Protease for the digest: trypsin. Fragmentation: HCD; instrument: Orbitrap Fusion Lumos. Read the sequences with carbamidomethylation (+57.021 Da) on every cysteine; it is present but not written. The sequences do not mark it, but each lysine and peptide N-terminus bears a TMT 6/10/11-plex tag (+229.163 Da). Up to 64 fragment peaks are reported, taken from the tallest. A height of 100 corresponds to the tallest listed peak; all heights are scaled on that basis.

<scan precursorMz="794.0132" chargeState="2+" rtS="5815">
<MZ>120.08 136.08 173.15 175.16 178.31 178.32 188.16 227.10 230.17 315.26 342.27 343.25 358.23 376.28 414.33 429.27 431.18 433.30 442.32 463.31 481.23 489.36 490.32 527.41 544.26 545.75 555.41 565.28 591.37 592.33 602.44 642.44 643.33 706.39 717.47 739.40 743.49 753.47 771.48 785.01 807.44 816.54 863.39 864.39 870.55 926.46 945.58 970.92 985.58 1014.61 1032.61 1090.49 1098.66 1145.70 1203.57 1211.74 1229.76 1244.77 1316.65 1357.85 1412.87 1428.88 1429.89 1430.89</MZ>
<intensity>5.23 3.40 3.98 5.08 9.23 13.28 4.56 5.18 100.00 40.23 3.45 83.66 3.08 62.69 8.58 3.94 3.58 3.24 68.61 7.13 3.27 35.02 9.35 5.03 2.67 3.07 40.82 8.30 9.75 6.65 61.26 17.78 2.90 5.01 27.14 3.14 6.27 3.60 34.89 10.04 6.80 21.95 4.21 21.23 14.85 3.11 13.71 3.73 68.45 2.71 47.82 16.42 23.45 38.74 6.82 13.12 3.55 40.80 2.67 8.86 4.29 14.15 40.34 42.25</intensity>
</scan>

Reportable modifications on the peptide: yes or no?
No, none.

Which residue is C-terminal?
K = lysine.

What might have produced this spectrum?
IVLSEVDILK (very high)

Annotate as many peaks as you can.
whole tag = 230.17 | a1+ = 315.26 | b1+ = 343.25 | y1+ = 376.28 | a2+ = 414.33 | internal SEVD = 431.18 | b2+ = 442.32 | y2+ = 489.36 | a3+ = 527.41 | b3+ = 555.41 | y3+ = 602.44 | b4+ = 642.44 | y4+ = 717.47 | a5+ = 743.49 | b5-H2O+ = 753.47 | b5+ = 771.48 | precursor-H2O++ = 785.01 | y5+ = 816.54 | b6+ = 870.55 | y6+ = 945.58 | b7+ = 985.58 | y7-H2O+ = 1014.61 | y7+ = 1032.61 | b8+ = 1098.66 | y8+ = 1145.70 | b9+ = 1211.74 | y9+ = 1244.77

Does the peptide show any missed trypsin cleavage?
No site was missed.